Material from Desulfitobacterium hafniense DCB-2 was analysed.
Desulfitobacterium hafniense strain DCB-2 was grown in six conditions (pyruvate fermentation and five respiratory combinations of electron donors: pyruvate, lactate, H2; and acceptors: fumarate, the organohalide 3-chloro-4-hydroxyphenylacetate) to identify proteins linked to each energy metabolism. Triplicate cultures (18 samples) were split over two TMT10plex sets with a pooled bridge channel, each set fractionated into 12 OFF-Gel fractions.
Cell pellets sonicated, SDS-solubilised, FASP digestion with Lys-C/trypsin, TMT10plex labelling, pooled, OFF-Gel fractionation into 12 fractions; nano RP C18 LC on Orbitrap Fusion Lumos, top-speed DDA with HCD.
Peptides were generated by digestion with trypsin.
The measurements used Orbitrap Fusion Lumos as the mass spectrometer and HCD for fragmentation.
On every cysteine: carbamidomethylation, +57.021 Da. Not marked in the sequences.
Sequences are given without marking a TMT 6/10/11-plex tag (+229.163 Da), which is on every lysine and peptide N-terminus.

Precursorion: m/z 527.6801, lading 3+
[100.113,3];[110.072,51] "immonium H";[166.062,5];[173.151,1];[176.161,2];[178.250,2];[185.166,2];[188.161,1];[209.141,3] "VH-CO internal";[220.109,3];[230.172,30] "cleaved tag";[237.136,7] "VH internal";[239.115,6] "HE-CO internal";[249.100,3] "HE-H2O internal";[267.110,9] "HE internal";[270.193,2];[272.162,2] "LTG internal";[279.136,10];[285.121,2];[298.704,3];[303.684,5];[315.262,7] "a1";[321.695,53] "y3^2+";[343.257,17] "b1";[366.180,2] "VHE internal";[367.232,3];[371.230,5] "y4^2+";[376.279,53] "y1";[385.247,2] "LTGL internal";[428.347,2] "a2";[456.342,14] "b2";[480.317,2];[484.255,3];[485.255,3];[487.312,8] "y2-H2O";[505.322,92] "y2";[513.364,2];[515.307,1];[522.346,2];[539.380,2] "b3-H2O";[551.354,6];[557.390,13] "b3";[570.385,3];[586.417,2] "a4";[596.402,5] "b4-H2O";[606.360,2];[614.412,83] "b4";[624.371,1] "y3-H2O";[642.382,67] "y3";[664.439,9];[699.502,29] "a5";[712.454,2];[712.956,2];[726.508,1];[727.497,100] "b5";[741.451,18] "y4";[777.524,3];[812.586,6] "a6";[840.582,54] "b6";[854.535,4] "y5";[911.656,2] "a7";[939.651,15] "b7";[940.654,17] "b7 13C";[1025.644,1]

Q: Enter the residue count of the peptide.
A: The peptide has 10 residues.

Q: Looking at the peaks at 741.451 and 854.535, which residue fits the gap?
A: The spacing of 113.084 matches leucine or isoleucine (L/I), whose residue mass is 113.084.

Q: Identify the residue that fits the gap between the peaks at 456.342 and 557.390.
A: The residue matching the gap of 101.048 is threonine (T), residue mass 101.048.

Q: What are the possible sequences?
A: LLTGLLVHEK
Chance of being right: 0.99

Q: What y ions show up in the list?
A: y1, y2, y3, y4 and y5.

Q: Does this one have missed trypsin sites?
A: No.

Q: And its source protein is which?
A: Serine-type D-Ala-D-Ala carboxypeptidase (Dhaf_2716, B8FWD0), residues 120 to 129.

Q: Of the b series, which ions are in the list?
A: b1, b2, b3, b4, b5, b6 and b7.